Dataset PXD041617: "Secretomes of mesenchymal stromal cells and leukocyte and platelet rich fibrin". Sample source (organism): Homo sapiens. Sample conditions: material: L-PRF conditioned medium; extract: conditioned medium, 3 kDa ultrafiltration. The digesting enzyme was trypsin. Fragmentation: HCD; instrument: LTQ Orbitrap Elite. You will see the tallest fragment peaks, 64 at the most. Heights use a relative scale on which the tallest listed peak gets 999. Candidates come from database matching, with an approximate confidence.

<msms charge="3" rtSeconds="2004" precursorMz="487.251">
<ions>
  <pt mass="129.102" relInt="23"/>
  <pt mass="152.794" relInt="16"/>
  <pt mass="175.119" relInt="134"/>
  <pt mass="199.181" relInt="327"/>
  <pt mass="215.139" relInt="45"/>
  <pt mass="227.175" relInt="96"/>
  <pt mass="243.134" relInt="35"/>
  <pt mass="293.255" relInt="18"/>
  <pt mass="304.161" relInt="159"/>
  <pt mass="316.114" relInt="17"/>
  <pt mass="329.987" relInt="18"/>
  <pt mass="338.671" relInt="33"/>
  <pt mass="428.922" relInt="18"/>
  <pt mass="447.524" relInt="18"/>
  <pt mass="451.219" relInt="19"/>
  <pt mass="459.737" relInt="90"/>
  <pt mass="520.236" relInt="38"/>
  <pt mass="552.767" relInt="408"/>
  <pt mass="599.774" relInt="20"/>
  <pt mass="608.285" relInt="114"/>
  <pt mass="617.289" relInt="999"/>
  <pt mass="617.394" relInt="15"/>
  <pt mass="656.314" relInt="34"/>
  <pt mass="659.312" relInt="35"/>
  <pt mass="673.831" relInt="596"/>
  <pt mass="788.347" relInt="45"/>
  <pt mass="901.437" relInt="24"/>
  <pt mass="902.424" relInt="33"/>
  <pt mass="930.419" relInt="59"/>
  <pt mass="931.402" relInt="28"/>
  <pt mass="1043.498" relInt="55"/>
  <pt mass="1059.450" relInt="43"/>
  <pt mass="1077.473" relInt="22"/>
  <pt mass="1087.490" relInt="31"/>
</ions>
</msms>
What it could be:
1. ILEGELERSEER - very high
Mods: none | Elemental formula: C60H102N18O24 | Calculated monoisotopic mass: 1458.7314 Da | Intensity explained: 88% | Backbone bonds with an ion: 8 of 11 | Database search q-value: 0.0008 | Source protein: Tropomyosin beta chain (TPM2, P07951) | Protein positions: 171-182 | Protein's organism: Homo sapiens | Precursor neutral mass: 1458.731 Da | Residues whose order the peaks leave open: G4-E5, L6-E7, S9-E10
Explained peaks:
y10++: 617.289
y11++: 673.831
y9++: 552.767
a2: 199.181
y2: 304.161
y1: 175.119
y10-H2O++: 608.285
b2: 227.175
y7++: 459.737
int. LE-CO: 215.139
y6-NH3: 788.347
y4: 520.236
y5-NH3: 659.312
int. LE: 243.134
y5++: 338.671
y7-NH3: 901.437
y7-NH3++: 451.219
int. EGE: 316.114